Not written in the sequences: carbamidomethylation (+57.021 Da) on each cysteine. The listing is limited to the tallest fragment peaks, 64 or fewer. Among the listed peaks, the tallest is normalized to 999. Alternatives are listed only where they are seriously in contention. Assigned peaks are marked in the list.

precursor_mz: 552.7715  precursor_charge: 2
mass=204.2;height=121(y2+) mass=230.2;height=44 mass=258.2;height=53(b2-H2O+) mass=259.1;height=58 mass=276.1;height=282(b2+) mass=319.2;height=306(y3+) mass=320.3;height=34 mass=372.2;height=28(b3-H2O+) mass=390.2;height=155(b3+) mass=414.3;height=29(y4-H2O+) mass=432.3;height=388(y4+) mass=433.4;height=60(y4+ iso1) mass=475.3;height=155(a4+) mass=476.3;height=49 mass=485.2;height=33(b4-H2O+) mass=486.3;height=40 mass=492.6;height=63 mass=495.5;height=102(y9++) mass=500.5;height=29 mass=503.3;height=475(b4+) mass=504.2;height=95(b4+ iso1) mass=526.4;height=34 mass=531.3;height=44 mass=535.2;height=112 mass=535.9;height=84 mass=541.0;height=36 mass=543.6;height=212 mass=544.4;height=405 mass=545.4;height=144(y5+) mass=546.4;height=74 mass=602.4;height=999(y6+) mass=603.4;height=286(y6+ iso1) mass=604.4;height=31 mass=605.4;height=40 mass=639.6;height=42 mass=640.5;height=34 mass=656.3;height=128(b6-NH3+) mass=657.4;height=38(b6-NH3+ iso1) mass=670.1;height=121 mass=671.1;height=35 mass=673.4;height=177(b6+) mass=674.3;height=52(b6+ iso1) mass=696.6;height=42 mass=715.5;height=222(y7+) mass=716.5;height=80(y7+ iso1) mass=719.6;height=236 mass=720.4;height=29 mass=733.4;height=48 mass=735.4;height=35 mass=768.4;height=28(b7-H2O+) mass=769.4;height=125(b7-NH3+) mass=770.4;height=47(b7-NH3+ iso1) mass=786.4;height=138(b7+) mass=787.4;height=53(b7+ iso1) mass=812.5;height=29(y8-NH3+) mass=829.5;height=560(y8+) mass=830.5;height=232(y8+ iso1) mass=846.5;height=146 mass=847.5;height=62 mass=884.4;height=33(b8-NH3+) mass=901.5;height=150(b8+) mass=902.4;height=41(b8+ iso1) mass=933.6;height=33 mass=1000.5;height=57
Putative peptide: DCNLGLLDGK, 99%
Modifications: only the fixed ones
Share of listed intensity explained: 72%
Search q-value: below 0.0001
From protein: Ketol-acid reductoisomerase (NADP(+)) (ilvC, A0A0U3G7G1)
Species: Eubacterium limosum
Neutral mass: 1103.528 Da
Stretches of unproven order: G9-K10

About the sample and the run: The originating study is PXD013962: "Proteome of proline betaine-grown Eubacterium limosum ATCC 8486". Sample: Eubacterium limosum. Digested with trypsin. Instrument for these spectra: Orbitrap Fusion. Fragment tolerance: 0.5 m/z.